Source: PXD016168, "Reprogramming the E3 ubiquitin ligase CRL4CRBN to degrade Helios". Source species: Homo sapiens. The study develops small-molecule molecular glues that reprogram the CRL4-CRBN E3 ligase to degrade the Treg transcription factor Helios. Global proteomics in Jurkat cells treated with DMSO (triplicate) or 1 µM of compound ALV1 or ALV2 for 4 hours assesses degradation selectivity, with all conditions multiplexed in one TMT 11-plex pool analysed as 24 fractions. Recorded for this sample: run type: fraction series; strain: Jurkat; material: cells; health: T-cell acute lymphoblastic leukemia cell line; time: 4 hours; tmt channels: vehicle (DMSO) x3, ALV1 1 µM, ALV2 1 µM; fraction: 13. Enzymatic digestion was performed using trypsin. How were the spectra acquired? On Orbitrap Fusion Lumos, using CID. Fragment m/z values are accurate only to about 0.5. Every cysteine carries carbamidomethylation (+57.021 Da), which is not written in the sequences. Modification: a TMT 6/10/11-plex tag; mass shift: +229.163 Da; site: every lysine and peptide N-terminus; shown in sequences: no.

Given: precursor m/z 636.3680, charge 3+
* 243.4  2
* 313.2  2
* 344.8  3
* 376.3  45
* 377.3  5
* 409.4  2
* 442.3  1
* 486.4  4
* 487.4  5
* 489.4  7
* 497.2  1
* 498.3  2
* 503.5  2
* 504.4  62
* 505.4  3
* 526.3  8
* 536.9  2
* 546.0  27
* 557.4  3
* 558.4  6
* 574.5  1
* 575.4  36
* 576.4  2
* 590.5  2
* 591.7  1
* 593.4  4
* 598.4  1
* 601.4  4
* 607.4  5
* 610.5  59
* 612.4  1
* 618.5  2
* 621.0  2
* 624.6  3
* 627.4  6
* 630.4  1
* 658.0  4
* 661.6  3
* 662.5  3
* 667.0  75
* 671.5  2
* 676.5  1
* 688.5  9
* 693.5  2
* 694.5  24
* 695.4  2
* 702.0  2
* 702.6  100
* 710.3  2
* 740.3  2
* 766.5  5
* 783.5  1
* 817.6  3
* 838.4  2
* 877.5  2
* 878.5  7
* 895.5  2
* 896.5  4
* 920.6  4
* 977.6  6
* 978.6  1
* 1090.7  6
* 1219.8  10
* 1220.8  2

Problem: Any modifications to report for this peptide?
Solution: No, nothing to report.

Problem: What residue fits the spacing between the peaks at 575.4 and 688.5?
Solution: The step is 113.1; leucine or isoleucine (L/I) has residue mass 113.1 and matches it.

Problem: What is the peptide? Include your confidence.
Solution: YSLTPEGLELAQK, almost certain, 99%

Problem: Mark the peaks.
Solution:
376.3 y1
504.4 y2
575.4 y3
688.5 y4
344.8 y4^2+
817.6 y5
607.4 y9^2+
593.4 b3
694.5 b4
920.6 b6
977.6 b7
489.4 b7^2+
1090.7 b8
546.0 b8^2+
1219.8 b9
610.5 b9^2+
667.0 b10^2+
702.6 b11^2+
766.5 b12^2+
486.4 y2-H2O
487.4 y2-NH3
557.4 y3-H2O
558.4 y3-NH3
671.5 y4-NH3
601.4 b9-H2O^2+
693.5 b11-H2O^2+
377.3 y1 isotope
505.4 y2 isotope
576.4 y3 isotope
695.4 b4 isotope
978.6 b7 isotope
1220.8 b9 isotope

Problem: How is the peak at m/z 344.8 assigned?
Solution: m/z 344.8 is due to y4^2+, that is, the last 4 residues (LAQK), charge 2+.

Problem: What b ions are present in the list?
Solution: b3, b4, b6, b7, b8, b9, b10, b11 and b12.